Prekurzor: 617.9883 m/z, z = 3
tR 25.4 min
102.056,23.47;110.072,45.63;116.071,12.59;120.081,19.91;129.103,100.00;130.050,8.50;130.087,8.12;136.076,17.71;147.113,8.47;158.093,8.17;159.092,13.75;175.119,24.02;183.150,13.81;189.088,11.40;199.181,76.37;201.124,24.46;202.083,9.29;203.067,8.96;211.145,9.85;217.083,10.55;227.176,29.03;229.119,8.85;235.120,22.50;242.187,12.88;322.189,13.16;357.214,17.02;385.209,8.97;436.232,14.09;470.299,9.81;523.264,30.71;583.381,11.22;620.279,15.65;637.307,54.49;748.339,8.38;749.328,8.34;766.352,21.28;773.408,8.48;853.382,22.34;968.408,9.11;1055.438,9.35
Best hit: IILKDITSDSENSNFR
Confidence in the match: confident, 99%
Elemental formula: C79H130N22O29; Calculated mass: 1850.9374 Da; Share of listed intensity explained: 65%; Bond coverage: 11 of 15
Marked peaks: {"a2": 199.18, "y5": 637.31, "y4": 523.26, "b2": 227.18, "int(DI-CO)": 201.12, "y1": 175.12, "E immonium": 102.06, "y7": 853.38, "y6": 766.35, "F immonium": 120.08, "int(LKD)": 357.21, "y5-NH3": 620.28, "y3": 436.23, "y2": 322.19, "int(LK)": 242.19, "int(TS)": 189.09, "b5": 583.38, "int(SE)": 217.08, "int(ILKD)": 470.30, "y9": 1055.44, "int(NS)": 202.08, "y8": 968.41, "int(SD)": 203.07, "int(DI)": 229.12, "y6-H2O": 748.34, "y6-NH3": 749.33, "y1-NH3": 158.09}

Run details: Sample: Homo sapiens. HLA-DQ was affinity purified with anti-DQ antibody SPV-L3, and peptides were acid eluted and desalted on C18 tips. Analysis used nano-LC on a PepMap C18 15 cm column with a 45 min gradient, Q Exactive data-dependent MS/MS, and MaxQuant label-free quantification. Experimental condition: strain: EBV-transformed B-lymphoblastoid cell line; material: cells; medium: RPMI with 10% fetal calf serum; extract: HLA-DQ bound peptides, anti-DQ affinity purification and acid elution; method: nano-LC C18, Q Exactive data-dependent acquisition, positive mode. The peptide ions were fragmented by HCD.